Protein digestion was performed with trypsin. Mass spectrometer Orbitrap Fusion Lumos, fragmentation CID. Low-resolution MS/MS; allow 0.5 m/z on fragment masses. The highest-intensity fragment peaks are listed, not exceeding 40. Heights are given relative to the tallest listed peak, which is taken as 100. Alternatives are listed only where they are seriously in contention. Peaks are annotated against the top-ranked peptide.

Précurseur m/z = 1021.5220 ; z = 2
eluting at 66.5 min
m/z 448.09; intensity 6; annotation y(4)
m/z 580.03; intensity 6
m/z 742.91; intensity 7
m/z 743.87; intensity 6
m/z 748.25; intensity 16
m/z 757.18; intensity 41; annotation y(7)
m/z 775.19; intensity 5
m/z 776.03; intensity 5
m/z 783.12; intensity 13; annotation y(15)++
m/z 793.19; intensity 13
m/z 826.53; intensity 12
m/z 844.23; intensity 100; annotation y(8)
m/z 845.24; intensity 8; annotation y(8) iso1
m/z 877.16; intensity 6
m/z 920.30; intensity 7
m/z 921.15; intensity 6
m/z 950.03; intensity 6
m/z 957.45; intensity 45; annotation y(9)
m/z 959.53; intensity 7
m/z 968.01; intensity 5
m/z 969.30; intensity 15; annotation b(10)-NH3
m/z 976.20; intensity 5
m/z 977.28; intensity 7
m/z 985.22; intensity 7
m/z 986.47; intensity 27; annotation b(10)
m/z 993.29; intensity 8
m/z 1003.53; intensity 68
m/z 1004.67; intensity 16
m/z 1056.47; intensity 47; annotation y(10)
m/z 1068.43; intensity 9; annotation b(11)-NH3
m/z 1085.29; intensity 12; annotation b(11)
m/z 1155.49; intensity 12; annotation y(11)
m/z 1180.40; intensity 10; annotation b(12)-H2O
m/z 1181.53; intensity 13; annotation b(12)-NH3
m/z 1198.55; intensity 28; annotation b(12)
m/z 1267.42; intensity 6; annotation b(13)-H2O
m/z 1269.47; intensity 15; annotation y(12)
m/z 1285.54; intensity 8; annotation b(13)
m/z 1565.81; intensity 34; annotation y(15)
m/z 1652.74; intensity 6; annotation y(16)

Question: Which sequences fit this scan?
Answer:
  NSSTSPAQNVVISPVIDDAK (0.99)

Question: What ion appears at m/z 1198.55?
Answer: The m/z 1198.55 peak is b(12), meaning the first 12 residues (NSSTSPAQNVVI), charge 1+.

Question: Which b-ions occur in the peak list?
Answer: b10, b11, b12 and b13.

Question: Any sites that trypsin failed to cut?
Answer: Zero.

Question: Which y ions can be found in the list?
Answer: y4, y7, y8, y9, y10, y11, y12, y15 and y16.